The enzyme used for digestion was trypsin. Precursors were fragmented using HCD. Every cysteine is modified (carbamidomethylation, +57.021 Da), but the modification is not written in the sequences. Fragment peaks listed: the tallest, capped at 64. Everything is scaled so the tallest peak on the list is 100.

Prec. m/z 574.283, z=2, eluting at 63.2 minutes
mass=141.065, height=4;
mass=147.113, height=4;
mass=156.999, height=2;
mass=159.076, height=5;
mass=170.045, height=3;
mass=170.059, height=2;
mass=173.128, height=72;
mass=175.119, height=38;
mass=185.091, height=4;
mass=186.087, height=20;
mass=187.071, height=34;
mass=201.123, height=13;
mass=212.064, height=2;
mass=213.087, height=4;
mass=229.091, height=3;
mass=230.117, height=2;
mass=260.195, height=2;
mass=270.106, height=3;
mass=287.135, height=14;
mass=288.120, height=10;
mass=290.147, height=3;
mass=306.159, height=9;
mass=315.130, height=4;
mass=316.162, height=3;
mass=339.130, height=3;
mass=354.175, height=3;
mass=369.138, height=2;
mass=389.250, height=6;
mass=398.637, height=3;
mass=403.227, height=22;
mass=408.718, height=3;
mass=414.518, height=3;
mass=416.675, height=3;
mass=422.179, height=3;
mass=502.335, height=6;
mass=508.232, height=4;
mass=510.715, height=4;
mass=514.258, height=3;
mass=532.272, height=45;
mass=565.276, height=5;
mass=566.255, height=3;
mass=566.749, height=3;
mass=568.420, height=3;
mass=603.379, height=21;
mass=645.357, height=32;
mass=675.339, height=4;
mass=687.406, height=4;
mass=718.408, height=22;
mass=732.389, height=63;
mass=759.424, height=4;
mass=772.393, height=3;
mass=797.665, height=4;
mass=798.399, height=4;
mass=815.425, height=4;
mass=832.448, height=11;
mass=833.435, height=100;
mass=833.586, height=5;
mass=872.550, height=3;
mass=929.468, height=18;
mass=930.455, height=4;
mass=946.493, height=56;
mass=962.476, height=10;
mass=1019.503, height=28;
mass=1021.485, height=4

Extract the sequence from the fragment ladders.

Precursor m/z 574.283, charge 2+, neutral mass 1146.551 Da.

y series, C-terminal end first, starting from the mass of water plus a proton (19.018):
y1 175.119: +156.101 = R
y2 290.147: +115.028 = D
y3 403.227: +113.080 = L/I
y4 532.272: +129.045 = E
y5 645.357: +113.085 = L/I
y6 732.389: +87.032 = S
y7 833.435: +101.046 = T
y8 962.476: +129.041 = E
y9 1019.503: +57.027 = G
Gap between the last y ion and the whole peptide (MH+): 128.06 = possibly Q, or A + G (order not shown)

Take a proton (1.007) as the start and read the b series from the N-terminus:
b 186.087: +185.080 = possibly A + N, or G + Q (order not shown)
b 315.130: +129.043 = E

Partial sequence: {128.06}GETSLELDR. Read L as L or I.

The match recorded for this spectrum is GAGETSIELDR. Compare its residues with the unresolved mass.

128.06 Da is GA, whose residues add up to 128.059.
Calculated mass 1146.552 Da; observed 1146.551 Da.

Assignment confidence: confident
Peak annotations: 159.076: int GE-CO | 175.119: y1 | 186.087: b3 | 187.071: int GE | 270.106: int GET-H2O | 287.135: a4 | 288.120: int GET | 290.147: y2 | 315.130: b4 | 403.227: y3 | 514.258: y4-H2O | 532.272: y4 | 565.276: precursor-H2O 2+ | 645.357: y5 | 732.389: y6 | 815.425: y7-H2O | 833.435: y7 | 962.476: y8 | 1019.503: y9
Probable second peptide in the scan: TVNNDTLTIR, 2+, precursor 573.81. Ions: 201.123: b2 | 389.250: y3 | 502.335: y4 | 603.379: y5 | 718.408: y6 | 832.448: y7 | 946.493: y8